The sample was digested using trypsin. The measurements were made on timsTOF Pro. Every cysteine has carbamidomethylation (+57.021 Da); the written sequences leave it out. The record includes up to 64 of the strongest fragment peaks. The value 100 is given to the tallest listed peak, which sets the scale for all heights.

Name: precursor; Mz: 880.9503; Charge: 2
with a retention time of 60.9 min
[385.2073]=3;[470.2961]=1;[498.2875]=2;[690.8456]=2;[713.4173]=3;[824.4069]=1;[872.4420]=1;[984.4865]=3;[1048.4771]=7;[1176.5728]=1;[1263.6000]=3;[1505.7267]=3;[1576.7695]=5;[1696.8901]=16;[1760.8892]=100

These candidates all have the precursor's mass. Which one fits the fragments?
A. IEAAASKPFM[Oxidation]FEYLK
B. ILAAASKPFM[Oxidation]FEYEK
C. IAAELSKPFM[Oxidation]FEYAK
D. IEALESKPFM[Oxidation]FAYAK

Best fit: C
How many b and y ions match? 2 for A, 1 for B, 10 for C and 2 for D.

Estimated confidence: confident, 99%
Assignments:
mz,ion
1760.8892,parent
1048.4771,y8
1576.7695,y13
1263.6000,y10
385.2073,b4
1505.7267,y12
984.4865,y8-CH4SO
713.4173,b7
498.2875,b5
690.8456,b12(2+)
872.4420,parent-NH3(2+)
824.4069,y14(2+)
1176.5728,y9
470.2961,a5